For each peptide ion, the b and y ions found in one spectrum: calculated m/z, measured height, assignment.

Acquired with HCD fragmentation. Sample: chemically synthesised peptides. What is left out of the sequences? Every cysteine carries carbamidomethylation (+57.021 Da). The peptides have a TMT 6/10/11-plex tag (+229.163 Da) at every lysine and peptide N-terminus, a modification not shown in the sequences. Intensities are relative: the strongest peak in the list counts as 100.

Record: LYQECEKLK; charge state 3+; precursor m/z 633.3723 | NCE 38
343.254	90	b1
376.276	70	y1
423.812	42	y3^2+
488.334	10	y4^2+
489.360	39	y2
506.318	38	b2
568.349	35	y5^2+
632.870	35	y6^2+
634.376	35	b3
696.900	33	y7^2+
705.379	34	b7^2+
761.921	19	b8^2+
763.419	26	b4
778.431	100	y8^2+
846.618	8	y3
923.449	5	b5
975.660	6	y4
1052.492	16	b6

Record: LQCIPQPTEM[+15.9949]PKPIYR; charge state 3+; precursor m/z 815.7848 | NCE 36
175.119	23	y1
338.182	7	y2
343.254	25	b1
453.292	1	y5^2+
471.313	33	b2
501.819	17	y6^2+
548.319	20	y4
575.336	6	y7^2+
631.344	88	b3
639.858	1	y8^2+
690.381	1	y9^2+
738.908	14	y10^2+
744.428	100	b4
841.480	4	b5
851.463	9	y12^2+
905.577	3	y5
949.518	3	b12^2+
969.539	41	b6
1002.630	28	y6
1052.050	1	y15^2+
1136.118	2	b15^2+
1149.665	3	y7
1167.639	3	b8
1278.708	2	y8
1296.682	7	b9
1379.755	2	y9
1476.808	8	y10
1701.920	3	y12

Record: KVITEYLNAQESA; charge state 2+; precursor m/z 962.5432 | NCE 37
177.087	10	y2
587.428	35	b1
596.871	100	b6^2+
653.413	51	b7^2+
686.497	23	b2
710.434	57	b8^2+
745.953	21	b9^2+
799.581	18	b3
809.982	1	b10^2+
900.628	10	b4
1029.671	31	b5
1192.734	18	b6
1305.818	7	b7
1419.861	6	b8
1490.898	1	b9

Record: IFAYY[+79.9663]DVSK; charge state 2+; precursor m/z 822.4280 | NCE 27
343.254	100	b1
376.276	35	y1
463.308	29	y2
490.323	57	b2
542.252	3	y6^2+
561.360	40	b3
562.376	71	y3
651.304	3	y8^2+
677.403	11	y4
724.423	14	b4
920.433	13	y5
967.453	4	b5
1082.480	34	b6
1083.496	43	y6
1154.533	22	y7
1181.548	9	b7
1268.580	4	b8
1301.602	36	y8

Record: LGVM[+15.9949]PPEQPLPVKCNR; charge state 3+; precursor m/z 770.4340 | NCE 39
175.119	14	y1
289.162	5	y2
343.254	30	b1
400.276	42	b2
403.729	2	y4^2+
449.193	8	y3
453.263	4	y5^2+
499.344	100	b3
501.789	35	y6^2+
558.331	3	y7^2+
606.858	35	y8^2+
646.380	69	b4
670.887	11	y9^2+
735.408	4	y10^2+
743.432	12	b5
783.935	13	y11^2+
806.450	6	y4
832.461	36	y12^2+
905.519	20	y5
969.528	7	b7
1002.572	59	y6
1097.586	4	b8
1115.656	7	y7
1212.708	37	y8
1340.767	4	y9
1469.810	2	y10
1566.862	3	y11
1663.915	3	y12

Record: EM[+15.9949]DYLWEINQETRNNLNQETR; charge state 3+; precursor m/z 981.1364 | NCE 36
175.119	57	y1
276.167	100	y2
359.213	43	b1
533.268	12	y4
572.794	7	y9^2+
621.275	25	b3
623.318	48	y10^2+
647.311	17	y5
751.869	7	y12^2+
760.395	14	y6
784.339	18	b4
808.890	9	y13^2+
865.432	36	y14^2+
874.438	15	y7
897.423	38	b5
929.954	16	y15^2+
988.481	36	y8
1022.993	19	y16^2+
1079.535	15	y17^2+
1083.502	12	b6
1161.067	77	y18^2+
1212.544	25	b7
1218.581	20	y19^2+
1325.629	15	b8

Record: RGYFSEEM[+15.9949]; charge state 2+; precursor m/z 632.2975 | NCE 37
166.053	100	y1
295.096	9	y2
377.216	16	b4^2+
386.271	26	b1
420.732	32	b5^2+
443.293	8	b2
485.253	88	b6^2+
549.775	49	b7^2+
606.356	15	b3
753.424	18	b4
840.457	17	b5
969.499	27	b6
1098.542	7	b7

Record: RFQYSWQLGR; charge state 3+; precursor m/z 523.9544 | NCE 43
175.119	96	y1
193.639	31	b1^2+
232.140	41	y2
267.173	10	b2^2+
331.203	21	b3^2+
345.224	65	y3
386.271	12	b1
412.734	15	b4^2+
456.250	100	b5^2+
473.283	71	y4
533.340	69	b2
549.290	38	b6^2+
613.319	43	b7^2+
659.362	51	y5
661.398	11	b3
669.861	4	b8^2+
746.394	58	y6
824.462	4	b4
909.458	22	y7
911.494	17	b5
1037.516	7	y8
1097.573	8	b6
1184.585	6	y9
1225.632	2	b7

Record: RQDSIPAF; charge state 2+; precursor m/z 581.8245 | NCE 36
166.086	17	y1
237.123	19	y2
334.176	81	y3
358.698	100	b4^2+
386.271	6	b1
415.240	56	b5^2+
447.260	1	y4
463.766	86	b6^2+
499.285	49	b7^2+
514.330	2	b2
629.357	48	b3
716.389	88	b4
829.473	94	b5
926.526	1	b6
997.563	10	b7

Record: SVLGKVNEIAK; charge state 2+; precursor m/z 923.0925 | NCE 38
317.202	59	b1
376.276	100	y1
416.271	72	b2
447.313	74	y2
472.321	6	b5^2+
521.855	6	b6^2+
529.355	44	b3
560.397	36	y3
578.876	7	b7^2+
586.376	12	b4
630.408	10	y7^2+
643.398	51	b8^2+
658.919	19	y8^2+
689.440	20	y4
699.940	15	b9^2+
715.461	21	y9^2+
735.458	16	b10^2+
764.995	20	y10^2+
803.482	46	y5
902.551	37	y6
943.634	58	b5
1042.703	26	b6
1156.745	22	b7
1259.809	7	y7
1285.788	43	b8
1316.830	30	y8
1398.872	25	b9
1429.914	15	y9
1469.909	15	b10
1528.983	7	y10

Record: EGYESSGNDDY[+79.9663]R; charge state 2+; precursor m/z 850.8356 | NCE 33
175.119	10	y1
359.213	19	b1
416.234	6	b2
418.149	100	y2
533.176	24	y3
579.298	8	b3
648.203	3	y4
708.340	17	b4
762.245	2	y5
795.372	7	b5
819.267	5	y6
882.404	5	b6
906.299	4	y7
939.426	3	b7
993.331	8	y8
1053.469	3	b8
1122.374	2	y9
1168.496	12	b9
1283.522	31	b10
1285.437	1	y10
1342.458	6	y11
1526.552	3	b11

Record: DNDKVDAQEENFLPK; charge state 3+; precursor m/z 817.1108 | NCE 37
237.168	2	y2^2+
345.197	7	b1
376.276	14	y1
459.240	2	b2
466.266	5	b4^2+
473.328	100	y2
515.800	5	b5^2+
573.314	60	b6^2+
574.267	17	b3
586.413	12	y3
608.832	8	b7^2+
617.337	2	y8^2+
672.862	16	b8^2+
733.481	6	y4
737.383	17	b9^2+
801.904	16	b10^2+
847.524	5	y5
858.926	32	b11^2+
931.525	2	b4
932.460	11	b12^2+
938.533	3	y12^2+
976.567	3	y6
989.002	4	b13^2+
1030.593	2	b5
1053.068	1	y14^2+
1105.609	2	y7
1145.620	5	b6
1216.657	2	b7
1233.668	1	y8
1304.705	3	y9
1344.716	1	b8
1419.732	1	y10
1473.759	1	b9

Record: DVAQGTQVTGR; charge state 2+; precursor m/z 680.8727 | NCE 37
175.119	27	y1
232.140	9	y2
333.188	13	y3
345.197	88	b1
432.257	8	y4
444.266	44	b2
515.303	47	b3
560.315	9	y5
643.361	47	b4
661.363	8	y6
700.383	33	b5
718.384	36	y7
801.430	37	b6
846.443	27	y8
917.480	66	y9
929.489	51	b7
1016.548	100	y10
1028.557	19	b8
1129.605	5	b9
1186.627	18	b10